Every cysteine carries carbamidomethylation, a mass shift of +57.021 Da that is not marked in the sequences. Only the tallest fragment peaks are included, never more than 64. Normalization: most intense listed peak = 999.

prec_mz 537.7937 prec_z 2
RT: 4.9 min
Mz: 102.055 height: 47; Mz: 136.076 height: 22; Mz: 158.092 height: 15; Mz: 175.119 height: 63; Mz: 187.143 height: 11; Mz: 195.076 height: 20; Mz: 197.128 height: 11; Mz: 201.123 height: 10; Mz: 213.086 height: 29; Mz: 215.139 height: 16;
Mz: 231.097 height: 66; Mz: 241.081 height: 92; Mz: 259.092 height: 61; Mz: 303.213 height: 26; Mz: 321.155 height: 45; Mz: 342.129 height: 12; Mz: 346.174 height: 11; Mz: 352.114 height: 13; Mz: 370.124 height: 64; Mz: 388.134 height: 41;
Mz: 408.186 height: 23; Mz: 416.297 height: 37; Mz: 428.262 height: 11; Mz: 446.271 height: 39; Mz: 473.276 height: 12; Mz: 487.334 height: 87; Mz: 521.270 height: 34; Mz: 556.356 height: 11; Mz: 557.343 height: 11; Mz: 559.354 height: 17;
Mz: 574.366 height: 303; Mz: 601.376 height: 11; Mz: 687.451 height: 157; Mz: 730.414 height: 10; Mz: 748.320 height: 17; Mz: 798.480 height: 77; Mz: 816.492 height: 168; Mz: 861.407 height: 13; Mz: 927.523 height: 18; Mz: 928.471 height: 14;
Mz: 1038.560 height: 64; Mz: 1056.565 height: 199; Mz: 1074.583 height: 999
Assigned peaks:
- 102.055: a1+
- 201.123: int LS
- 231.097: a2+
- 241.081: b2-H2O+
- 259.092: b2+
- 303.213: y2+
- 370.124: b3-H2O+
- 388.134: b3+
- 416.297: y3+
- 428.262: int SALR
- 473.276: y8++
- 487.334: y4+
- 556.356: y5-H2O+
- 557.343: y5-NH3+
- 574.366: y5+
- 687.451: y6+
- 798.480: y7-H2O+
- 816.492: y7+
- 927.523: y8-H2O+
- 928.471: b8+
- 1074.583: parent+
Hits:
#1 EEELSALRK (confidence 0.99)
Chemical formula: C45H79N13O17; Share of listed intensity explained: 77%; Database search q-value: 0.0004; Measured neutral mass: 1073.573 Da

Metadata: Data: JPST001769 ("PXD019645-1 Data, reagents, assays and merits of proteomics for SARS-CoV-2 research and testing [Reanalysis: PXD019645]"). Protein digestion was performed with trypsin. Acquisition was done on Orbitrap Fusion Lumos.